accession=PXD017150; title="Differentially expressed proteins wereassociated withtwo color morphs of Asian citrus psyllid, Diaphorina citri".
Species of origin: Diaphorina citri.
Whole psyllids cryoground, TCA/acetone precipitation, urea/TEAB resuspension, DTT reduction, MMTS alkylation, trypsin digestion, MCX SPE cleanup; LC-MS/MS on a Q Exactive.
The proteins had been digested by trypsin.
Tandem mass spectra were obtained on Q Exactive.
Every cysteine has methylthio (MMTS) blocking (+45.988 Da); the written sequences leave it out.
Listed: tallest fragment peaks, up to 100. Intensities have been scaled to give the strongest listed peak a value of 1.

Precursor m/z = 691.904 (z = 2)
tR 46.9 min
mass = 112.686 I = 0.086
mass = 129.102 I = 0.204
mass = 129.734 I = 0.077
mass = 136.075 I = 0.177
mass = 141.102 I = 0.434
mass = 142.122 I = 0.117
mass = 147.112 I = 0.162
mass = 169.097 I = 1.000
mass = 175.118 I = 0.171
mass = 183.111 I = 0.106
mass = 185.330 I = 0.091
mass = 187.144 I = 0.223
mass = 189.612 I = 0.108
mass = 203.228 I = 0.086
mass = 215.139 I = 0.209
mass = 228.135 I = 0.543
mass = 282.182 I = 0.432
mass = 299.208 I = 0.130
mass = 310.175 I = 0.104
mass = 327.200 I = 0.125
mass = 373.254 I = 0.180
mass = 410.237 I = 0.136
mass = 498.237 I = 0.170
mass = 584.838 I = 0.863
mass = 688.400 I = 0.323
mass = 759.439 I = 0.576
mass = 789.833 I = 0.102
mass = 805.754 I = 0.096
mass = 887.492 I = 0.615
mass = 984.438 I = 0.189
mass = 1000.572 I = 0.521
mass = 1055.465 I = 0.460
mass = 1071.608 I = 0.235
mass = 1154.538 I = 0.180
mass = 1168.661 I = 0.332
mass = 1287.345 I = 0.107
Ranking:
* ITPALQASIDVVR - 99%
Cleavages seen: 8 of 12 | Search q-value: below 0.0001 | Protein: Cytochrome b-c1 complex subunit 2, mitochondrial (LOC103510564, A0A3Q0J125)
Peak annotations: internal-PA = 169.097 | y11^2 = 584.838 | y8 = 887.492 | y7 = 759.439 | y9 = 1000.572 | internal-PA-CO = 141.102 | internal-PAL = 282.182 | y11 = 1168.661 | y6 = 688.400 | y10 = 1071.608 | a2 = 187.144 | b2 = 215.139 | y3 = 373.254 | y1 = 175.118 | internal-PALQ = 410.237
Likely interfering peptide: AGVVADEIEGMYK (2+), giving y1 = 147.112 | b3 = 228.135 | y2 = 310.175 | b4 = 327.200 | y4 = 498.237 | y8 = 984.438 | y9 = 1055.465 | y10 = 1154.538